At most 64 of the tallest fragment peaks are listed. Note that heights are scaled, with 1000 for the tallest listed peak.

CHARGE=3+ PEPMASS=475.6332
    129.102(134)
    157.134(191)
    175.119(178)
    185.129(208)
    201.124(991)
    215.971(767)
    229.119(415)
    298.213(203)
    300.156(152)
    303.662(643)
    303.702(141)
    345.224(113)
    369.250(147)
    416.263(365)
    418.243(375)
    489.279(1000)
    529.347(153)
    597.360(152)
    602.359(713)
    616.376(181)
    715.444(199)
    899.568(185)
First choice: DLAIIALLLASGVR - very high
Chemical formula: C65H117N17O18
Precursor error: +1.1 ppm
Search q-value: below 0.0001
Protein: Tyrosine recombinase XerS (xerS, O69155)
Taxon: Streptococcus mutans
Precursor neutral mass: 1423.878 Da
Explained peaks: 175.119 (y1), 418.243 (y4), 489.279 (y5), 602.359 (y6), 715.444 (y7), 899.568 (y9), 229.119 (b2), 300.156 (b3), 597.360 (b6), 201.124 (a2), 157.134 (internal-LA-CO), 185.129 (internal-LA), 298.213 (internal-LAI), 369.250 (internal-AIIA)

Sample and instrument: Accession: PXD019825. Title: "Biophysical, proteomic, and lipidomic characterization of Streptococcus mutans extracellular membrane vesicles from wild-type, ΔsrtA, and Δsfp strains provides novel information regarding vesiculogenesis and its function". Source organism: Streptococcus mutans serotype C. Sample conditions: material: cytoplasmic membrane; medium: Terleckyj defined medium; genotype: wild type. Cleaved with trypsin. Acquisition was done on Q Exactive HF.